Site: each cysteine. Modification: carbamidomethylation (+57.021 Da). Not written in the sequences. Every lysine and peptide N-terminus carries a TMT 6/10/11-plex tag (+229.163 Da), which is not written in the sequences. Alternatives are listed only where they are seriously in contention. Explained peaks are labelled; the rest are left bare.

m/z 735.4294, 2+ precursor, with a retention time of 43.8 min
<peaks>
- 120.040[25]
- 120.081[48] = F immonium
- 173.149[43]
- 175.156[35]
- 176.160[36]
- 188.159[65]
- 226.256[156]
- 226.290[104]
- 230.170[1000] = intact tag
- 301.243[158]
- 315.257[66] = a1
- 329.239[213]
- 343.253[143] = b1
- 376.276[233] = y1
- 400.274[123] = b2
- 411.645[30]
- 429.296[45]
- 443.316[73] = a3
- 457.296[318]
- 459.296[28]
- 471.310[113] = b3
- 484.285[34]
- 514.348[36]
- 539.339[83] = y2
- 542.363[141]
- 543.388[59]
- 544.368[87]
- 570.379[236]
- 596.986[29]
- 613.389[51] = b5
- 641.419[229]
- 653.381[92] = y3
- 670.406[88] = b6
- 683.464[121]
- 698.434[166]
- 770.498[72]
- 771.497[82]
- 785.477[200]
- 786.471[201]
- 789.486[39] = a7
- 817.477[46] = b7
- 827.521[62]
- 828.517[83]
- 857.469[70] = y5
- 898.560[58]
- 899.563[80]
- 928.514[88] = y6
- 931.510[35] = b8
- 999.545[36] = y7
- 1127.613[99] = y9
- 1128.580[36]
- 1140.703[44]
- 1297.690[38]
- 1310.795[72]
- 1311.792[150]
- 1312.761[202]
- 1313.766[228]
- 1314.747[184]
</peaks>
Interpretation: LGAAAGFNYK
Confidence: 0.99
PTMs: only the fixed ones
Elemental formula: C63[13C]8H110N14[15N]2O17
Precursor error: -0.1 ppm
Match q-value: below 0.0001
Species: Homo sapiens
Measured neutral mass: 1468.844 Da

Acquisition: The sample was prepared from Homo sapiens. Proteolysis was carried out with trypsin. Measured on Orbitrap Fusion (HCD).